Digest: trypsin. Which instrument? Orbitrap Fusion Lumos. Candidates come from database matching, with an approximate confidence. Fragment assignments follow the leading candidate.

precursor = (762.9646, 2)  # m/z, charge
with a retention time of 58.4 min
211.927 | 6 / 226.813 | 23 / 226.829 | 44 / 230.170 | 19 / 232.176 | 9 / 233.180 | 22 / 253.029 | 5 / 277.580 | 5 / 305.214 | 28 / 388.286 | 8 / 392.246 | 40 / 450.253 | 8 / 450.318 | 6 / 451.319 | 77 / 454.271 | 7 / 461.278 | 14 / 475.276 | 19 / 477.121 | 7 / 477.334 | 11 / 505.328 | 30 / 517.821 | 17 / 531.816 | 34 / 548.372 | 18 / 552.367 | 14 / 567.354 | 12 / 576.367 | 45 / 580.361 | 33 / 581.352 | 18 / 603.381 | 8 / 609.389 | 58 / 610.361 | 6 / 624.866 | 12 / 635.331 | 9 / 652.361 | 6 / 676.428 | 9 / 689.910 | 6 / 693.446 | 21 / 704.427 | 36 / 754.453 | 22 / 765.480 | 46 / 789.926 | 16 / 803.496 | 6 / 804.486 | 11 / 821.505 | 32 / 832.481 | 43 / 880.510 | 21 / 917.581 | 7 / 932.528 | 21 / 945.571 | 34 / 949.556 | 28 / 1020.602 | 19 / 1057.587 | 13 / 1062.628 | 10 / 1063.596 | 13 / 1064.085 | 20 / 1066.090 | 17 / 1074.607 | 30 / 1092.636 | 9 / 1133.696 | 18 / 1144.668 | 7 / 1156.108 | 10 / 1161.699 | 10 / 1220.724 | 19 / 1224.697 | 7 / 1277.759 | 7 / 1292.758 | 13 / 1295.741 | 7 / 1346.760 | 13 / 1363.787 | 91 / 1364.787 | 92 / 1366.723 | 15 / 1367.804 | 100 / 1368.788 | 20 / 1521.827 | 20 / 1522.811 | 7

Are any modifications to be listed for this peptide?
Yes, it carries a TMTpro tag on the N-terminus and a TMTpro tag on K8.

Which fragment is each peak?
451.319 -> y1 +K(+304.21) | 580.361 -> y2 +E | 693.446 -> y3 +L | 821.505 -> y4 +Q | 949.556 -> y5 +Q | 1020.602 -> y6 +A | 1133.696 -> y7 +I | 567.354 -> y7 2+ | 392.246 -> b1 +(+304.21)-S | 505.328 -> b2 +I | 576.367 -> b3 +A | 704.427 -> b4 +Q | 832.481 -> b5 +Q | 945.571 -> b6 +L | 1074.607 -> b7 +E | 676.428 -> y3-NH3 | 803.496 -> y4-H2O | 804.486 -> y4-NH3 | 932.528 -> y5-NH3 | 1057.587 -> b7-NH3 | 477.334 -> a2 | 548.372 -> a3 | 754.453 -> precursor-NH3 2+ | 305.214 -> tag ion

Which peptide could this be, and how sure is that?
(+304.21)-SIAQQLEK(+304.21) - confident, 99%

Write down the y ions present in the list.
y1, y2, y3, y4, y5, y6 and y7.